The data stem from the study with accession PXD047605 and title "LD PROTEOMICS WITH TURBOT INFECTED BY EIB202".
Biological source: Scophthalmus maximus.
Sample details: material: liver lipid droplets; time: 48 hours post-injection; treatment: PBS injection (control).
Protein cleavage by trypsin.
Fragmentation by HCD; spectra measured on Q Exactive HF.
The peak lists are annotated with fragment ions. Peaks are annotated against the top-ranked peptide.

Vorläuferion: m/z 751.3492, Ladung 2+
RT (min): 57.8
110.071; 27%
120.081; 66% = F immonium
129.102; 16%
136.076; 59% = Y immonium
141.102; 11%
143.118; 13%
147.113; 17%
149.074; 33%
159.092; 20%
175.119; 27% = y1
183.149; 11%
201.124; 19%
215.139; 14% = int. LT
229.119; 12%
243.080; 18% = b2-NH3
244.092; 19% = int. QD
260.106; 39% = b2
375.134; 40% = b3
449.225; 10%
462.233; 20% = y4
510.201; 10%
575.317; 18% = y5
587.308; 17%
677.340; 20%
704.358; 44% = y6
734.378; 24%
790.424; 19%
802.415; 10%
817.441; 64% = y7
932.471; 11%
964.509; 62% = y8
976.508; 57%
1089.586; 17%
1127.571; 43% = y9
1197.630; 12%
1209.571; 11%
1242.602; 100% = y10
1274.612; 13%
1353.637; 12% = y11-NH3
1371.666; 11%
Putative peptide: MQDYFLELTGER
Assignment confidence: fairly high
Modified residues: none
Matched intensity: 61%
Protein: Glutaredoxin (thioltransferase) (GLRX, A0A2U9BGY2)
Residues: 57-68
Residues the ladder does not order: M1-Q2, T9-E11